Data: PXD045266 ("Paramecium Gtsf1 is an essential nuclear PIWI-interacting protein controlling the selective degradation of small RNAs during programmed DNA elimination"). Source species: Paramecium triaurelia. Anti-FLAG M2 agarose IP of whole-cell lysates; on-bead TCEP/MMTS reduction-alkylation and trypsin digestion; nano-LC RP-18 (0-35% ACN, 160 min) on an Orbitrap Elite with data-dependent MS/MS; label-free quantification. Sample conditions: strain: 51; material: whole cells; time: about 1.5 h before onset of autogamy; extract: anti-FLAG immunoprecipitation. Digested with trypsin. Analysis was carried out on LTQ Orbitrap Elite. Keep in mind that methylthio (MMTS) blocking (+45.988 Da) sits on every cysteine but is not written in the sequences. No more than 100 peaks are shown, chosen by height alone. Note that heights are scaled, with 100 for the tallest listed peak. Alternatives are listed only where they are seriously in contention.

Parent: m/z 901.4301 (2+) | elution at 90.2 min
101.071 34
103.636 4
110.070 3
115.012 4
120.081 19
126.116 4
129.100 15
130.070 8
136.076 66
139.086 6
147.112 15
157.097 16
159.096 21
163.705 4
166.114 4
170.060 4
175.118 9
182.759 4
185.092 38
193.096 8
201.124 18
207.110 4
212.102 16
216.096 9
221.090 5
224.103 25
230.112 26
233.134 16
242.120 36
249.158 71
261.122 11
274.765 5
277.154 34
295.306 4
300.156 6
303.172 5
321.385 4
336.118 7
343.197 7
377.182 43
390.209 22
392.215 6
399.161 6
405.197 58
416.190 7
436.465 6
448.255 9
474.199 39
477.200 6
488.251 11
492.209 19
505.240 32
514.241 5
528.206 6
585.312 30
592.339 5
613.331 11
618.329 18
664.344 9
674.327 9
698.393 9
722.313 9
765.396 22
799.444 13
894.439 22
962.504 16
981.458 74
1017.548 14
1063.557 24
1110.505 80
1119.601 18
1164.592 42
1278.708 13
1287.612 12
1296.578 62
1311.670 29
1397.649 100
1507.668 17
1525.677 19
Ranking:
1. YIQTWESEFIDSQR | probable
Chemical formula: C81H116N20O27
Monoisotopic mass: 1800.8319 Da
Precursor error: +7.6 ppm
Intensity explained: 51%
Bond coverage: 12 of 13
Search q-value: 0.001
Precursor neutral mass: 1800.846 Da
Assignments: Imm-Q at 101.07, Imm-F at 120.08, Imm-Y at 136.08, y1+ at 175.12, int QT-H2O at 212.10, int SQ at 216.10, int QT at 230.11, a2+ at 249.16, b2+ at 277.15, y2+ at 303.17, int IQT at 343.20, y3+ at 390.21, int QTW at 416.19, b4-H2O+ at 488.25, y4+ at 505.24, y5+ at 618.33, b5-H2O+ at 674.33, y6+ at 765.40, y7+ at 894.44, y8+ at 981.46, y9+ at 1110.51, y10+ at 1296.58, y11+ at 1397.65, y12-H2O+ at 1507.67, y12+ at 1525.68